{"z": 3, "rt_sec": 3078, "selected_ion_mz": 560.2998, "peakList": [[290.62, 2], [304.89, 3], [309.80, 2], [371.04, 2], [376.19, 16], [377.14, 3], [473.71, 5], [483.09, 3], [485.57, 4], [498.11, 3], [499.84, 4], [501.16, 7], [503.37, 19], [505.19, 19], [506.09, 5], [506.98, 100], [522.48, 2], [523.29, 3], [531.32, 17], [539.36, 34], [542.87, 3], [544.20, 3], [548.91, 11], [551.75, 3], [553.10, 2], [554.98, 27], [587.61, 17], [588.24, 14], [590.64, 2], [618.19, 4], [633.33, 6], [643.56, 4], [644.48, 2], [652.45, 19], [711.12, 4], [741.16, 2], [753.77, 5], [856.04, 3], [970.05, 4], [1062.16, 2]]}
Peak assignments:
- y1, 376.19
- y2, 505.19
- y3, 618.19
- y3²⁺, 309.80
- b6²⁺, 473.71
- b7²⁺, 531.32
- b8²⁺, 587.61
- b9²⁺, 652.45
- y1+i, 377.14
- y2+i, 506.09
Match: (tmt)-TQQMNNDLEK(tmt), 0.90
Mass error: +0.8 ppm; Bond coverage: 4 of 9; Source protein: Girdin (Ccdc88a, Q5SNZ0); Residues: 918-927; Stretches of unproven order: T1-N6

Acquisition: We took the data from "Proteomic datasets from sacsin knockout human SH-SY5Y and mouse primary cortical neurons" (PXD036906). The sample material stems from Mus musculus. Peptides were generated by digestion with trypsin. Fragmentation type: CID. Expect fragment mass errors of up to 0.5 m/z.